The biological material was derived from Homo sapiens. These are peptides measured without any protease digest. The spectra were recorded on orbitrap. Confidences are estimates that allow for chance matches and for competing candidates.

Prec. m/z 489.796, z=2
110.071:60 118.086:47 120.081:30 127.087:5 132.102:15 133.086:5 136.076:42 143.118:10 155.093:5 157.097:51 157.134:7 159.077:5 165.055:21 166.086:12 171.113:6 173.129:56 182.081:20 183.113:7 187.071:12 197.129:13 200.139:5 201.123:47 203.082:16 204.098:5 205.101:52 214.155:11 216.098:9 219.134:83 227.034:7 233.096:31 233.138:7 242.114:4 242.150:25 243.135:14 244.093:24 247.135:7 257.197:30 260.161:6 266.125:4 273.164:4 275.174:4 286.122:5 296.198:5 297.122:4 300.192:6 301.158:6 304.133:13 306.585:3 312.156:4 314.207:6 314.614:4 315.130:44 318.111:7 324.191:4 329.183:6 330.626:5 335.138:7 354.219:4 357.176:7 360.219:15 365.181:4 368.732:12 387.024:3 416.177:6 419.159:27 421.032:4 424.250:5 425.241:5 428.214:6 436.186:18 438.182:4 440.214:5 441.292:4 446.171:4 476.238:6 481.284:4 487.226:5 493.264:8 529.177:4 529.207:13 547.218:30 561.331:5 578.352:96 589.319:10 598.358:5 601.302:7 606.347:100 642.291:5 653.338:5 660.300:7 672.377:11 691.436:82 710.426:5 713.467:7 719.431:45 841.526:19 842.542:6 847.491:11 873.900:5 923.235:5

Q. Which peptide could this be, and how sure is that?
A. HQRALIQL [very high, 99%]

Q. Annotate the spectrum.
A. b5 (606.347); a5 (578.352); a6 (691.436); H immonium (110.071); b6 (719.431); y2-H2O (242.150); y7 (841.526); b6^2 (360.219); y1 (132.102); y2-NH3 (243.135); b7 (847.491); b5-NH3 (589.319); b4 (493.264); y6 (713.467); b4^2 (247.135); y2 (260.161); b4-NH3 (476.238); b7^2 (424.250); precursor-NH3^2 (481.284); b2 (266.125)

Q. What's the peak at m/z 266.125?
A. m/z 266.125 is due to b2, that is, the first 2 residues (HQ), charge 1+.